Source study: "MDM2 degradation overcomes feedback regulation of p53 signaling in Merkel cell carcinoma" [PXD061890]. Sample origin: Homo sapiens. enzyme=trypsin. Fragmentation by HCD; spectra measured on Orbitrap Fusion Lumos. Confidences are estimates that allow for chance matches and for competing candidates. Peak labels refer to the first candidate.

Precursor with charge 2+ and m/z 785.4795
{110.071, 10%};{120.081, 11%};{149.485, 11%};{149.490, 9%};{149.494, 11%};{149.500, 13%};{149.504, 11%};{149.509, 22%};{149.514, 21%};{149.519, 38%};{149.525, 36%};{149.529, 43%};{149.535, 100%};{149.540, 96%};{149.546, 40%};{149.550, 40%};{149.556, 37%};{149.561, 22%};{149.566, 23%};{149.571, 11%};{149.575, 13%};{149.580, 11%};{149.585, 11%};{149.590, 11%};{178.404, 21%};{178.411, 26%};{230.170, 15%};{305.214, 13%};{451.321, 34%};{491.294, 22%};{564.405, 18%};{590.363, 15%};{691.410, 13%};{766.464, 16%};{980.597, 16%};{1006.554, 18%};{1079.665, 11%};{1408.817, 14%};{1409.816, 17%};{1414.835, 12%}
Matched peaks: 451.32 is y1 +K[TMTpro], 564.41 is y2 +L, 766.46 is y4 +SD, 980.60 is y6 +TI, 1079.67 is y7 +V, 491.29 is b1 +[TMTpro]-W, 590.36 is b2 +V, 691.41 is b3 +T, 1006.55 is b6 +ISD, 305.21 is tag ion
Rank 1: [TMTpro]-WVTISDLK[TMTpro] (confidence 99%)
Backbone bonds with an ion: 6 of 7; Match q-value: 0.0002; Organism: Homo sapiens; Order not fixed by the main ion series: S5-D6